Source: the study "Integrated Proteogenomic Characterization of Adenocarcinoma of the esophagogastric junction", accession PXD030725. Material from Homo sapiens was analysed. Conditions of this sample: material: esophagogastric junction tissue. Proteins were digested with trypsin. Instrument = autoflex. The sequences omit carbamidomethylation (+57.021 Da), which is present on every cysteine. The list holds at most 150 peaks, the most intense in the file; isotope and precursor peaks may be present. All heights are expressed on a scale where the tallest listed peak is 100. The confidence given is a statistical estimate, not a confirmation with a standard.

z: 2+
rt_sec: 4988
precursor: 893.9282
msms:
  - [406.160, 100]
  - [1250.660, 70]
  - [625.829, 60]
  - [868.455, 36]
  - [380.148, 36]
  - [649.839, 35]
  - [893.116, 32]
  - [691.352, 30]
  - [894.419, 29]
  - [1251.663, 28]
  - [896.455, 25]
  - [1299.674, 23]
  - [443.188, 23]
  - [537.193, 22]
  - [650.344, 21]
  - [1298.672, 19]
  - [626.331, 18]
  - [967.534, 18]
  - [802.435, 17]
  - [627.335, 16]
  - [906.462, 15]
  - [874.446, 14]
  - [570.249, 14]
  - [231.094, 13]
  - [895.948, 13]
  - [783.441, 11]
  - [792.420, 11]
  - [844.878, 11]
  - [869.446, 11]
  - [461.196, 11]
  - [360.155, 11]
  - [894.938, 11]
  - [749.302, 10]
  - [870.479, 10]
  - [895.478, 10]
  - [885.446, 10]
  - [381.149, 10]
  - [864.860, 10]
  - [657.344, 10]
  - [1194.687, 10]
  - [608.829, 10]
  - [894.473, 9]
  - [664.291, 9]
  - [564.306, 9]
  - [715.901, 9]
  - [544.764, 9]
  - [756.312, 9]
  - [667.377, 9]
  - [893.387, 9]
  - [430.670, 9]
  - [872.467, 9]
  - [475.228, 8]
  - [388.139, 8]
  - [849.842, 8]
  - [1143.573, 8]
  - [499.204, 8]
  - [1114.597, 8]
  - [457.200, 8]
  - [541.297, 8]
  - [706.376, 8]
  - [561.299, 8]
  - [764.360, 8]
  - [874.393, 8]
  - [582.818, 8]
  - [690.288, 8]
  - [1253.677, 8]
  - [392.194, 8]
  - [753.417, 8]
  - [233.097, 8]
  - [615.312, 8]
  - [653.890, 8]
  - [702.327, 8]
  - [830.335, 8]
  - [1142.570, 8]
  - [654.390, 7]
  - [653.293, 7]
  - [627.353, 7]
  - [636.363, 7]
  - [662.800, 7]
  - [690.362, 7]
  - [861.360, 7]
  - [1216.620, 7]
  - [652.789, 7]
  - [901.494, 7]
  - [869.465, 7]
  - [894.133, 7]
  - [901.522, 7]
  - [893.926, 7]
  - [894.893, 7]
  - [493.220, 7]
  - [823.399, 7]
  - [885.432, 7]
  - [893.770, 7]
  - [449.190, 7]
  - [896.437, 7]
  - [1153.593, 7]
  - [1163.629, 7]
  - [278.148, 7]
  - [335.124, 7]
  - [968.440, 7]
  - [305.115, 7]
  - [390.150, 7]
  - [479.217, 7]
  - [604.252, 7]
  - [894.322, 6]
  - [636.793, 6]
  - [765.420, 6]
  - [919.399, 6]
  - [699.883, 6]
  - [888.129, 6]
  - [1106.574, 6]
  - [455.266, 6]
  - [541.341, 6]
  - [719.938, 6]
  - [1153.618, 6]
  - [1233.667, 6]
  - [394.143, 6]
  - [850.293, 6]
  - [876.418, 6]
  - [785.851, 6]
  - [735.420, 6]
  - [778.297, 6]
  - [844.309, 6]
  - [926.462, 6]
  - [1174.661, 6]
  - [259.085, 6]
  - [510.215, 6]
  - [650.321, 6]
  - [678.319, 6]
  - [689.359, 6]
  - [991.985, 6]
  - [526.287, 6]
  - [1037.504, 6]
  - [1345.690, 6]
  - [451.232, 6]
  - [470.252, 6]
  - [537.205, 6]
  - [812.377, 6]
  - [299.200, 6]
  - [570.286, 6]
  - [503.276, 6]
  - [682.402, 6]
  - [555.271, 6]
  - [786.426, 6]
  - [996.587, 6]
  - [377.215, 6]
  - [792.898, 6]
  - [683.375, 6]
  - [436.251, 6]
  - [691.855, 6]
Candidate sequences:
- EEFMPWVSQYLVMK	fairly confident
Theoretical neutral mass: 1785.8470 Da | Share of listed intensity explained: 27% | Protein match: CCR4-NOT transcription complex subunit 1 (CNOT1, A5YKK6) | Location: 1124-1137 | Organism: Homo sapiens | Neutral mass: 1785.842 Da | Residues the ladder does not order: E1-F3, S8-L11, M13-K14
Labelled peaks:
278.148 → y_2
377.215 → y_3
868.455 → y_7
967.534 → y_8
1153.618 → y_9
1250.660 → y_10
625.829 → y_10++
691.352 → y_11++
406.160 → b_3
537.193 → b_4
919.399 → b_7
231.094 → a_2
885.432 → precursor-NH3++
893.926 → precursor++
626.331 → y_10++ isotope
691.855 → y_11++ isotope
869.465 → y_7 isotope
1251.663 → y_10 isotope